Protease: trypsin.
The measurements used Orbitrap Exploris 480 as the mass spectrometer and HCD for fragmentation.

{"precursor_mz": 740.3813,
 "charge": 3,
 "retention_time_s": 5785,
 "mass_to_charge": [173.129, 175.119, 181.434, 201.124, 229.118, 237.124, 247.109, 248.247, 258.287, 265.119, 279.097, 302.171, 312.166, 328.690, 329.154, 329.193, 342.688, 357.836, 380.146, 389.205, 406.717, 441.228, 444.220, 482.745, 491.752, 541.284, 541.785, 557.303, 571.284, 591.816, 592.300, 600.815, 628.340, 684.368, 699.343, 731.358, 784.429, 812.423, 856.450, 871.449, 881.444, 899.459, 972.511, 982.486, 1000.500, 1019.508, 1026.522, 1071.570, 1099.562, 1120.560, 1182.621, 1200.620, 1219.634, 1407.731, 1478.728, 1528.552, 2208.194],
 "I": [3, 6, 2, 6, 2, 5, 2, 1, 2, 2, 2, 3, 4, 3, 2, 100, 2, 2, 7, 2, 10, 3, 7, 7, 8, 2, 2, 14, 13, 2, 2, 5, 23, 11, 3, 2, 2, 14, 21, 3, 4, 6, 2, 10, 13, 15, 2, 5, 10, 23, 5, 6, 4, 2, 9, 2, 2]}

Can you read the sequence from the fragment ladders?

The neutral mass is 2218.122 Da for the 3+ precursor at m/z 740.3813.

y series, C-terminal residue first, counted from water plus a proton (19.018):
y1 175.119: +156.101 = R
y3 329.193: +154.074 = maybe G + P; order not shown
y4 444.220: +115.027 = D
y5 557.303: +113.083 = L/I
y6 628.340: +71.037 = A
y8 856.450: +228.110 = maybe D + L/I, or E + V, or M + P; order not shown
y9 1019.508: +163.058 = Y
y10 1120.560: +101.052 = T
y11 1219.634: +99.074 = V
How far from the last y ion to MH+? 999.50 = a stretch of undetermined residues

The b series goes from the N-terminus, and its starting value is a proton (1.007):
b 571.284: +570.277 = a stretch of undetermined residues
b 684.368: +113.084 = L/I
b 812.423: +128.055 = Q
b 899.459: +87.036 = S
b 1000.500: +101.041 = T
b 1099.562: +99.062 = V
b 1200.620: +101.058 = T
b 1478.728: +278.108 = maybe D + Y, or F + M; order not shown

From b 1478.728, y 856.450 and the neutral mass: 115.04 = D
From b 1478.728, y 628.340 and the neutral mass: 113.07 = L/I

From these steps alone: {570.277}LQSTVTYDLALD{154.074}R. L stands for leucine or isoleucine, which have the same mass.

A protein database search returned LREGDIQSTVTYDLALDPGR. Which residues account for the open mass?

LREGD accounts for the 570.277 gap (calc. 570.276).
PG accounts for the 154.074 gap (calc. 154.074).
Calculated mass 2218.123 Da; observed 2218.122 Da.

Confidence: near certain
Ion assignments: y3 329.19 | y10 1120.56 | y6 628.34 | y8 856.45 | y9 1019.51 | y5 557.30 | b7 812.42 | b5 571.28 | b9 1000.50 | b6 684.37 | b7++ 406.72 | b9-H2O 982.49 | b10 1099.56 | b13 1478.73 | b9-H2O++ 491.75 | y4 444.22 | int(TYD) 380.15 | b8 899.46 | y1 175.12 | b11 1200.62 | int(TV) 201.12 | b11++ 600.82 | b11-H2O 1182.62 | int(TY-CO) 237.12 | b8-H2O 881.44 | y3-NH3 312.17 | y11 1219.63 | b8-H2O++ 441.23 | int(TV-CO) 173.13 | int(TVT) 302.17 | a9 972.51 | b11-NH3++ 592.30 | a7 784.43 | int(DI) 229.12 | b10-H2O++ isotope 541.79 | b10-H2O++ 541.28 | b6++ 342.69 | b11-H2O++ 591.82 | int(TY-H2O) 247.11 | int(TY) 265.12 | int(YD) 279.10 | int(STVT) 389.21